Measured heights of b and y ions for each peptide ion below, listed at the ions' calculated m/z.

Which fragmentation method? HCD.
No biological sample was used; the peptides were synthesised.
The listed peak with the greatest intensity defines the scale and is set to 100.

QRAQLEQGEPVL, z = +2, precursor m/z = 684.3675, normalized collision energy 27
132.102 | 1 [y1],
231.170 | 3 [y2],
285.167 | 2 [b2],
328.223 | 57 [y3],
356.204 | 1 [b3],
363.698 | 1 [b6^2+],
427.728 | 2 [b7^2+],
456.238 | 3 [b8^2+],
457.266 | 1 [y4],
484.263 | 4 [b4],
514.287 | 1 [y5],
520.760 | 11 [b9^2+],
569.286 | 17 [b10^2+],
597.347 | 7 [b5],
618.820 | 8 [b11^2+],
642.346 | 2 [y6],
726.389 | 11 [b6],
771.388 | 1 [y7],
854.448 | 13 [b7],
911.469 | 6 [b8],
1012.531 | 5 [y9],
1040.512 | 100 [b9],
1236.633 | 2 [b11]

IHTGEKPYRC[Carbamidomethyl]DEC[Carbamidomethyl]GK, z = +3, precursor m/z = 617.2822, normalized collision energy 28
251.150 | 40 [b2],
352.198 | 5 [b3],
364.165 | 2 [y3],
493.208 | 4 [y4],
656.792 | 6 [y10^2+],
679.320 | 2 [b11^2+],
749.824 | 20 [y12^2+],
800.348 | 100 [y13^2+],
852.367 | 5 [b14^2+]

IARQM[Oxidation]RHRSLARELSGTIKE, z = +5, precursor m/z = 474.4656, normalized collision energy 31
148.060 | 100 [y1],
258.146 | 2 [b6^3+],
276.155 | 20 [y2],
308.665 | 1 [b5^2+],
341.230 | 2 [b3],
355.866 | 2 [b8^3+],
374.216 | 1 [y7^2+],
386.716 | 3 [b6^2+],
389.239 | 2 [y3],
406.235 | 2 [y11^3+],
446.251 | 1 [b11^3+],
487.279 | 2 [y13^3+],
490.287 | 4 [y4],
532.965 | 2 [y14^3+],
533.296 | 3 [b8^2+],
541.299 | 2 [b13^3+],
547.309 | 3 [y5],
627.011 | 5 [b16^3+],
633.354 | 54 [b10^2+],
652.364 | 7 [y12^2+],
660.694 | 38 [b17^3+],
698.388 | 30 [b18^3+]

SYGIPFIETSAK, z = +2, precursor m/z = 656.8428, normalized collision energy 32
147.113 | 1 [y1],
218.150 | 1 [y2],
251.103 | 32 [b2],
305.182 | 2 [y3],
308.124 | 83 [b3],
406.230 | 9 [y4],
421.208 | 3 [b4],
446.742 | 13 [y8^2+],
503.284 | 1 [y9^2+],
518.261 | 1 [b5],
535.272 | 7 [y5],
648.356 | 7 [y6],
795.425 | 5 [y7],
892.477 | 100 [y8],
1005.562 | 1 [y9],
1062.583 | 10 [y10]

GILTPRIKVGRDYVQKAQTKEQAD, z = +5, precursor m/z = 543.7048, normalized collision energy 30
134.045 | 100 [y1],
171.113 | 85 [b2],
205.082 | 44 [y2],
284.197 | 20 [b3],
333.140 | 4 [y3],
385.245 | 5 [b4],
445.714 | 6 [y8^2+],
590.278 | 8 [y5],
691.326 | 30 [y6],
777.424 | 12 [y20^3+],
819.384 | 19 [y7],
890.421 | 21 [y8]

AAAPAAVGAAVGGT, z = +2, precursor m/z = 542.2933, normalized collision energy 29
120.066 | 64 [y1],
143.081 | 100 [b2],
177.087 | 50 [y2],
214.119 | 74 [b3],
234.108 | 21 [y3],
311.171 | 57 [b4],
333.177 | 53 [y4],
382.208 | 67 [b5],
404.214 | 24 [y5],
453.246 | 100 [b6],
475.251 | 5 [y6],
532.273 | 74 [y7],
552.314 | 91 [b7],
609.336 | 38 [b8],
631.341 | 33 [y8],
680.373 | 40 [b9],
702.378 | 5 [y9],
751.410 | 58 [b10],
850.478 | 15 [b11],
870.468 | 26 [y11],
907.500 | 6 [b12],
964.521 | 4 [b13]

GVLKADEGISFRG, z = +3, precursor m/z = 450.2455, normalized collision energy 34
157.097 | 7 [b2],
232.140 | 4 [y2],
233.624 | 3 [y4^2+],
270.181 | 2 [b3],
290.166 | 1 [y5^2+],
379.209 | 16 [y3],
398.276 | 1 [b4],
442.248 | 10 [b9^2+],
466.241 | 100 [y4],
469.313 | 2 [b5],
476.230 | 1 [y9^2+],
540.278 | 5 [y10^2+],
579.325 | 7 [y5],
584.340 | 5 [b6],
596.820 | 2 [y11^2+],
636.346 | 8 [y6],
637.349 | 2 [b12^2+],
713.383 | 1 [b7],
765.389 | 3 [y7],
770.404 | 8 [b8],
880.416 | 3 [y8],
883.488 | 1 [b9],
951.453 | 9 [y9],
1079.548 | 1 [y10]